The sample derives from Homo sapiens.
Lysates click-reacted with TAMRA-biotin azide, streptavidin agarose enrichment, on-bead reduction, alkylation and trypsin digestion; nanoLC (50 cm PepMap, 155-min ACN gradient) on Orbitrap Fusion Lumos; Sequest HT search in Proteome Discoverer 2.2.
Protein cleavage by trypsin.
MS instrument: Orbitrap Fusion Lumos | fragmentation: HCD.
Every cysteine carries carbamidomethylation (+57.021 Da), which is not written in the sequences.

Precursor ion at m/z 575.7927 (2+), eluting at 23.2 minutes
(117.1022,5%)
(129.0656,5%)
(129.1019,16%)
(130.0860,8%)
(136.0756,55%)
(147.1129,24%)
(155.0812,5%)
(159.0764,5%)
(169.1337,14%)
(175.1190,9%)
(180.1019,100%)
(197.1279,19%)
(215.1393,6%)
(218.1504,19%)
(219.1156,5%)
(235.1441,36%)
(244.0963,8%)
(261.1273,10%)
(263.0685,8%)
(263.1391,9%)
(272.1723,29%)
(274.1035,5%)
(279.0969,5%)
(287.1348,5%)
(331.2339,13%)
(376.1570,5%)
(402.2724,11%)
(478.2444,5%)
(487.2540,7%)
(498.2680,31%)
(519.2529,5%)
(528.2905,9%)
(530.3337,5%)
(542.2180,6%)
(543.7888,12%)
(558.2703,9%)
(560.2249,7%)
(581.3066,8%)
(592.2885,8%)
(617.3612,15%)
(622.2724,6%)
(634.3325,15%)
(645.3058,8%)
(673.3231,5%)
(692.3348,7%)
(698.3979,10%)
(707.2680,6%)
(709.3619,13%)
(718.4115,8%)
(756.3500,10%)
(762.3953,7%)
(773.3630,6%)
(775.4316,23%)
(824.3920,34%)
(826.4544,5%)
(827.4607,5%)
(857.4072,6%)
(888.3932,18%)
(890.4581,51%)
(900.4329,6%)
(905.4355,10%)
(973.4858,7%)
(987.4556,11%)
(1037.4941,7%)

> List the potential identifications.
LM[+15.9949]DGTSQALAK
Match confidence: almost certain
Other contenders: none

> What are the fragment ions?
y1-H2O at 129.10, y1-NH3 at 130.09, y1 at 147.11, b2-CH4SO at 197.13, y2 at 218.15, b2 at 261.13, int DGT at 274.10, int SQA at 287.13, y3 at 331.23, b3 at 376.16, y4 at 402.27, y10-CH4SO^2 at 487.25, y10^2 at 519.25, y5 at 530.33, y6 at 617.36, y7 at 718.41, b8-CH4SO at 756.35, y8 at 775.43, y9 at 890.46, b10-NH3 at 987.46, y10 at 1037.49

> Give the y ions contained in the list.
y1, y2, y3, y4, y5, y6, y7, y8, y9 and y10.